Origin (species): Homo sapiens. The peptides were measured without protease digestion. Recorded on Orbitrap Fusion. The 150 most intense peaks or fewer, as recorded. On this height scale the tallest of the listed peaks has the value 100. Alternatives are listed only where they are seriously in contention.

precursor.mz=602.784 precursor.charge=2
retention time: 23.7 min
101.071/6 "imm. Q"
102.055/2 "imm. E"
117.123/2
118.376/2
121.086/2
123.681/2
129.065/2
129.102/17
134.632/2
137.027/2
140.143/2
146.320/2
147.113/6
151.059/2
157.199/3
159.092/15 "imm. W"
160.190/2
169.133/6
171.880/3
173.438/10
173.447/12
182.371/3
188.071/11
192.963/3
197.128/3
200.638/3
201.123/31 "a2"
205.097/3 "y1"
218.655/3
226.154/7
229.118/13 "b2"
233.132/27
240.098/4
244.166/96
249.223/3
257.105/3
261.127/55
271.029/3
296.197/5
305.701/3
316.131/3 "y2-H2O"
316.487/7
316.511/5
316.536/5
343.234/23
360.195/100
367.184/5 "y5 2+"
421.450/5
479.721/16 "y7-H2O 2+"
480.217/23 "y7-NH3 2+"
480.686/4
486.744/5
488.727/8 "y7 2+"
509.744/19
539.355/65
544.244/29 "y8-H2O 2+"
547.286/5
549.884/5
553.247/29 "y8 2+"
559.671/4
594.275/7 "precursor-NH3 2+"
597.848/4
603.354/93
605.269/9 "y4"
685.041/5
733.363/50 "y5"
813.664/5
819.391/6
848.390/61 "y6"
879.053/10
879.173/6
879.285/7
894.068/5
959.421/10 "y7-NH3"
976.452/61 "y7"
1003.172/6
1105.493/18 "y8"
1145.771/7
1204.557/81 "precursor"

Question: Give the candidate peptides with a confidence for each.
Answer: VEQDKRDEW (0.99)

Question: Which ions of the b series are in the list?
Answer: b2.

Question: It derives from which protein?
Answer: Constitutive coactivator of peroxisome proliferator-activated receptor gamma (FAM120B, Q96EK7), residues 93 to 101.

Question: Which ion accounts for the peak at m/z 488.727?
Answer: m/z 488.727, ion y7 2+, the last 7 residues (QDKRDEW), charge 2+.